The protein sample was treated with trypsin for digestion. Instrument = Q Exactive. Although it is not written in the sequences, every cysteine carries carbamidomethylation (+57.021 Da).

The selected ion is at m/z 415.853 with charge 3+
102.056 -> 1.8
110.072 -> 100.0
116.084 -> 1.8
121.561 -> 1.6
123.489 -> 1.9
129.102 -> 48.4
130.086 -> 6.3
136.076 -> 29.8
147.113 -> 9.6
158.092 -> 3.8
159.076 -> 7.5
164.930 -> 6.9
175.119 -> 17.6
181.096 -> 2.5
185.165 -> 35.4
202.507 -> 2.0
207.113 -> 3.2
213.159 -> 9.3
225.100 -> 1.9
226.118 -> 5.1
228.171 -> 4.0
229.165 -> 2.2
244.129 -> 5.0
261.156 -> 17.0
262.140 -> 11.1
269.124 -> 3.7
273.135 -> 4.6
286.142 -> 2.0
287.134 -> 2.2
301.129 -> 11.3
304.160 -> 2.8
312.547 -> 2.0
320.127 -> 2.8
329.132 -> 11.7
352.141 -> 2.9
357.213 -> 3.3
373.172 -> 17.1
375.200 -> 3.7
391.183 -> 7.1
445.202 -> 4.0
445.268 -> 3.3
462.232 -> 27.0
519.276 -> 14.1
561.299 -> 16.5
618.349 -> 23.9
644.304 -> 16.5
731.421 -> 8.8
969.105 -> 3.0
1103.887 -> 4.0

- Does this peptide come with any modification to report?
  No.

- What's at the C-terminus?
  Arginine, i.e. R.

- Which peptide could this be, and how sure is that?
  HYCSHVSAER
Estimated confidence: very high, 99%

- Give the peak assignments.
  102.056 [imm. E], 110.072 [imm. H], 136.076 [imm. Y], 158.092 [y(1)-NH3], 159.076 [int SA], 175.119 [y(1)], 225.100 [int SH], 273.135 [a(2)], 287.134 [y(2)-NH3], 301.129 [b(2)], 304.160 [y(2)], 375.200 [y(3)], 445.202 [y(4)-NH3], 462.232 [y(4)], 561.299 [y(5)]

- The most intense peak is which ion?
  m/z: 110.072 | Ion: imm. H | Description: the immonium ion of histidine

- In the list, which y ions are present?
  y1, y2, y3, y4 and y5.

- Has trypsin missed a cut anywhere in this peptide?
  No missed sites.